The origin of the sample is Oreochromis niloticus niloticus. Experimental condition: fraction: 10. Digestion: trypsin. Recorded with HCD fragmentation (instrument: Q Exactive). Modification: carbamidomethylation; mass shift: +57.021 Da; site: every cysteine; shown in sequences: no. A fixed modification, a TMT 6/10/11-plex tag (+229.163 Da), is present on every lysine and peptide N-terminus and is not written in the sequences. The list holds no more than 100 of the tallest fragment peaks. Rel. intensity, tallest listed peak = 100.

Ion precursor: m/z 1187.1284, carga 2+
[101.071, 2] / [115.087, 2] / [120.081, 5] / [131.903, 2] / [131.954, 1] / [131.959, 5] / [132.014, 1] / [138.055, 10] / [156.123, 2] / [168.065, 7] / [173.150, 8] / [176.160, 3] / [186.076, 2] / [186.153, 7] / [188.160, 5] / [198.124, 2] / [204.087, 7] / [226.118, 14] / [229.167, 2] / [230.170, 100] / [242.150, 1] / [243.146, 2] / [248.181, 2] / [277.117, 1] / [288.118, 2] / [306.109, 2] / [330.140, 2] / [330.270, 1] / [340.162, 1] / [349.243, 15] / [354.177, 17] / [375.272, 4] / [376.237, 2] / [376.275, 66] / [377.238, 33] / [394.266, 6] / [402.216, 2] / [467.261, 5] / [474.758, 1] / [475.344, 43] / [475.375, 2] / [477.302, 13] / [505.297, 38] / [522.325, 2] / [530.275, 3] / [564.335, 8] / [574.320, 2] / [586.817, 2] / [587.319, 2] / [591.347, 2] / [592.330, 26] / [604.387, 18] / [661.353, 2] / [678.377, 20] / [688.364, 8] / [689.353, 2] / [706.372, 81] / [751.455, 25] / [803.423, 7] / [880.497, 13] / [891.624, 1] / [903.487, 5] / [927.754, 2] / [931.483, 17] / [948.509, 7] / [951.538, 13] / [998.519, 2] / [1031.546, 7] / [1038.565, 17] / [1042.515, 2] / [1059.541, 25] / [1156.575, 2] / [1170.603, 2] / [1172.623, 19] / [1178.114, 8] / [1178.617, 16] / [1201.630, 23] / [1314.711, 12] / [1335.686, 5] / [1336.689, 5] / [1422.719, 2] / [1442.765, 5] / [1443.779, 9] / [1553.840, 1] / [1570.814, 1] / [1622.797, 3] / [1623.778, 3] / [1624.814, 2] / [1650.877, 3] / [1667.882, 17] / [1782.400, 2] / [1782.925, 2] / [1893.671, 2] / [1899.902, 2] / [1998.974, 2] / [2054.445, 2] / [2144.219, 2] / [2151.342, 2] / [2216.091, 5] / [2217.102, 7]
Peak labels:
376.28 y1 +K
475.34 y2 +V
604.39 y3 +E
751.46 y4 +F
880.50 y5 +E
951.54 y6 +A
1038.57 y7 +S
1201.63 y8 +Y
1314.71 y9 +I
1442.77 y10 +Q
1667.88 y12 +PQ
377.24 b1 +F
505.30 b2 +Q
592.33 b3 +S
706.37 b4 +N
803.42 b5 +P
931.48 b6 +Q
1059.54 b7 +Q
1172.62 b8 +I
1335.69 b9 +Y
1422.72 b10 +S
1622.80 b12 +AE
574.32 b3-H2O
688.36 b4-H2O
1042.52 b7-NH3
349.24 a1
477.30 a2
564.34 a3
678.38 a4
903.49 a6
1031.55 a7
1178.11 precursor-H2O++
1178.62 precursor-NH3++
198.12 int. PQ-CO
226.12 int. PQ
242.15 int. QI
277.12 int. EF
288.12 int. SAE
330.14 int. QSN
340.16 int. NPQ
354.18 int. PQQ
467.26 int. PQQI
101.07 imm Q
120.08 imm F
230.17 intact tag
1336.69 b9 isotope
1443.78 y10 isotope
Possible sequences: {"FQSNPQQIYSAEFEVK": "99%"}
Modified residues: only the fixed ones | Elemental formula: C103[13C]8H167N23[15N]2O32 | Precursor mass error: +0.2 ppm | Intensity explained: 84% | Cleavages seen: 15 of 15 | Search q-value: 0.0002 | Neutral mass: 2372.242 Da